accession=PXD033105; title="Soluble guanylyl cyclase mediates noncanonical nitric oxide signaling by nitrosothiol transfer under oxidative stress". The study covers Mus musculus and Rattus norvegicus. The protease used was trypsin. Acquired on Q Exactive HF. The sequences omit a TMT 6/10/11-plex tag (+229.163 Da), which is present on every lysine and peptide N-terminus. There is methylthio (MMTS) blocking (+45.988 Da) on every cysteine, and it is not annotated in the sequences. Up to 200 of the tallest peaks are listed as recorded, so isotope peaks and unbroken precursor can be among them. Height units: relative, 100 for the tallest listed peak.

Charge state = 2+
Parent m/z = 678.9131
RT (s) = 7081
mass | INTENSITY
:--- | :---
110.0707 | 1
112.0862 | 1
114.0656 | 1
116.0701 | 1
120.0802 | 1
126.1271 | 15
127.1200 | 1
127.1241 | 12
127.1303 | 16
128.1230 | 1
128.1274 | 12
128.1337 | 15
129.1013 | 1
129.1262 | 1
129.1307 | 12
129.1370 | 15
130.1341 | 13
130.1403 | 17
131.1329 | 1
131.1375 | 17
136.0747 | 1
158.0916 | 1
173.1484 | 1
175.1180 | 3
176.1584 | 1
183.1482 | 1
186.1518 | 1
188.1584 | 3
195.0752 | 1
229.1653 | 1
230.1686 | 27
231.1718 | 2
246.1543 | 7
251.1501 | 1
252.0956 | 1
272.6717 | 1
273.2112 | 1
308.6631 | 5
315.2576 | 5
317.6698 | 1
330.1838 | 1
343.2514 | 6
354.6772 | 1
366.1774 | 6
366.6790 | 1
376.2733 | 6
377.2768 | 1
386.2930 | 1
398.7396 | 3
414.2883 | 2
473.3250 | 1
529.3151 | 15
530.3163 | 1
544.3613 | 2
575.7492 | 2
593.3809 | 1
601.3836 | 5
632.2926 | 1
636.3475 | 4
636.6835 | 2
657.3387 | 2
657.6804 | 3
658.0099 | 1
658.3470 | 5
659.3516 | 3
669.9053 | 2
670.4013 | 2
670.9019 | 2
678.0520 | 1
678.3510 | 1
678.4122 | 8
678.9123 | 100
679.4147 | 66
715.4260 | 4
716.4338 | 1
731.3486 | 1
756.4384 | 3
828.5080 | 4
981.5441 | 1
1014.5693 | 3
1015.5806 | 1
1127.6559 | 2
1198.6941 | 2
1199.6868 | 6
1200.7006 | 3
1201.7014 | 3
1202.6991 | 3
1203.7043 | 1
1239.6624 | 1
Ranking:
- LADINGPAK (99%)
Modified residues: only the fixed ones; Molecular formula: C55[13C]8H107N13[15N]2O17; Calculated mass: 1355.8178 Da; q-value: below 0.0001; Residues whose order the peaks leave open: P7-A8
Labelled peaks:
376.2733  y1
544.3613  y3
601.3836  y4
715.4260  y5
828.5080  y6
1014.5693  y8
343.2514  b1
414.2883  b2
529.3151  b3
756.4384  b5
981.5441  b8
315.2576  a1
386.2930  a2
669.9053  p-H2O^2
670.4013  p-NH3^2
678.9123  p^2
230.1686  whole tag
126.1271  reporter ion
127.1200  reporter ion
127.1241  reporter ion
127.1303  reporter ion
128.1230  reporter ion
128.1274  reporter ion
128.1337  reporter ion
129.1262  reporter ion
129.1307  reporter ion
129.1370  reporter ion
130.1341  reporter ion
130.1403  reporter ion
131.1329  reporter ion
131.1375  reporter ion
231.1718  whole tag+i
377.2768  y1+i
530.3163  b3+i
670.9019  p-NH3^2+i
679.4147  p^2+i
716.4338  y5+i
1015.5806  y8+i